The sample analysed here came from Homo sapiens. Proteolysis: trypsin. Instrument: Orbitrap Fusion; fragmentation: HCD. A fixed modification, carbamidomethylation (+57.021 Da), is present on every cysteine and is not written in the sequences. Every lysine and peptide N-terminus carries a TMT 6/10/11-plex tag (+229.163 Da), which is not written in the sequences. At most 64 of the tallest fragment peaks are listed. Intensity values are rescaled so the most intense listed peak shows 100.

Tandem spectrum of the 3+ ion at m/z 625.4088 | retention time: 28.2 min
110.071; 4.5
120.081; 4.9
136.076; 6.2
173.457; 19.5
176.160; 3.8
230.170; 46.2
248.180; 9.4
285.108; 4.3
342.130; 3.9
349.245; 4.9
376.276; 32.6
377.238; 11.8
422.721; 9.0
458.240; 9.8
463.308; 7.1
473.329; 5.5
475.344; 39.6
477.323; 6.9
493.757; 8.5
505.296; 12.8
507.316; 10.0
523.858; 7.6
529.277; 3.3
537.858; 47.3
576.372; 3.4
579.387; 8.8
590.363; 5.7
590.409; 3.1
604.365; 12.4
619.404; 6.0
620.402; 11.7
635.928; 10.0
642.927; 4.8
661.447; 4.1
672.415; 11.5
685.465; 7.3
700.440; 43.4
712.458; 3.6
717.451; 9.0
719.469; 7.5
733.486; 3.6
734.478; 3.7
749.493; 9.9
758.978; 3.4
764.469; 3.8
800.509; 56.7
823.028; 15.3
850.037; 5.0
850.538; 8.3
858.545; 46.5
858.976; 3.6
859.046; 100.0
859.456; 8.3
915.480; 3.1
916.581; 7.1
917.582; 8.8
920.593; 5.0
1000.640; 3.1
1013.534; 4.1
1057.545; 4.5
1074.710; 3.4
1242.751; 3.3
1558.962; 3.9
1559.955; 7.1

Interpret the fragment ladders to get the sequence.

The precursor at m/z 625.4088, charge 3+, has a neutral mass of 1873.205 Da.

y ladder, starting at 19.018 for water plus a proton, read from the C-terminus:
y1 376.276: +357.258 = K(+229.16)
y2 475.344: +99.068 = V
y 800.509: +325.165 = a gap (residues unknown)
Step from the last y ion to MH+: 1073.70 = a gap (residues unknown)

b series read N-terminus first; origin at a proton (1.007):
b1 377.238: +376.231 = F with the terminal +229.16
b2 505.296: +128.058 = Q
b3 604.365: +99.069 = V
b4 717.451: +113.086 = L/I
b5 1074.710: +357.259 = K(+229.16)

From these steps alone: FQVLK[325.165 Da]VK. L is written for L/I.

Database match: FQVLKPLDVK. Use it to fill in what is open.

The gap of 325.165 is PLD, calculated 325.164.
Peptide mass: 1873.201 Da (calculated).

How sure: 99%
Matched peaks: 120.081 imm F, 230.170 whole tag, 349.245 a1, 376.276 y1, 377.238 b1, 475.344 y2, 505.296 b2, 537.858 b5++, 576.372 a3, 579.387 y6++, 604.365 b3, 619.404 parent-H2O+++, 635.928 y7++, 642.927 b7++, 685.465 y8++, 700.440 b8++, 717.451 b4, 749.493 y9++, 800.509 y5, 1074.710 b5